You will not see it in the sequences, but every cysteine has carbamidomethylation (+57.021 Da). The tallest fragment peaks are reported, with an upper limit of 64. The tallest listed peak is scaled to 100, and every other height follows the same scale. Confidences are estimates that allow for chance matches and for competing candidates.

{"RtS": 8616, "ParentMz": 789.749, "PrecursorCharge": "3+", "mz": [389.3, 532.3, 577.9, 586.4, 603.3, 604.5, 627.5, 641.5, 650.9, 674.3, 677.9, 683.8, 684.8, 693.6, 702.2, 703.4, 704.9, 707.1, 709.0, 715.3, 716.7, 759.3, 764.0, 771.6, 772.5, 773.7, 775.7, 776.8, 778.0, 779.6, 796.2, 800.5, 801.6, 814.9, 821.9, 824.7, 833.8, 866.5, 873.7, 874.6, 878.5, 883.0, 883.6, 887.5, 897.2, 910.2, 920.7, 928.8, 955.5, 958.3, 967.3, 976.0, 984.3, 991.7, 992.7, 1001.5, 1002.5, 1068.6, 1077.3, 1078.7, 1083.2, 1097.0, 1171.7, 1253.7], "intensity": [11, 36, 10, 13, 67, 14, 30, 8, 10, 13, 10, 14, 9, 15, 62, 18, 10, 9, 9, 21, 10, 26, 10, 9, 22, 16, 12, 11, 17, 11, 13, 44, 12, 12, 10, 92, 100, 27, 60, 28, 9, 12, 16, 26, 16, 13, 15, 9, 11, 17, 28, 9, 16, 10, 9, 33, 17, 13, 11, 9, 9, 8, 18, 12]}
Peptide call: [Delta:H(2)C(2)]-LGGYDAVGPVLQGLNSPVNDLSR
Match probability: 90%
PTMs: an acetaldehyde adduct on the N-terminus
Calculated mass: 2366.2230 Da
Explained intensity: 47%
Backbone bonds with an ion: 12 of 22
Neutral mass: 2366.225 Da
Identified fragments:
| m/z | ion |
|---|---|
| 833.8 | y16^2+ |
| 603.3 | b6 |
| 702.2 | b7 |
| 873.7 | b18-18^2+ |
| 800.5 | y7 |
| 532.3 | b5 |
| 1001.5 | y9 |
| 627.5 | b13^2+ |
| 887.5 | y8 |
| 703.4 | y6 |
| 1171.7 | y11 |
| 1002.5 | y9 13C |
| 586.4 | y11^2+ |
| 1068.6 | b11 |
| 801.6 | y7 13C |
| 1253.7 | b13 |
| 389.3 | a4 |
| 955.5 | b10 |
| 707.1 | y13^2+ |
| 976.0 | y19^2+ |

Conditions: Sample origin: Staphylococcus aureus subsp. aureus str. Newman. Experimental condition: strain: Newman; material: cells; medium: chemically defined medium without methionine; treatment: methionine addition after methionine deprivation; dose: 10 mM methionine; time: 240 min after methionine addition; method: Orbitrap Elite, label-free. Digestion protease: trypsin. The fragmentation method was CID. Fragments were measured at unit resolution, so match them within 0.5 m/z.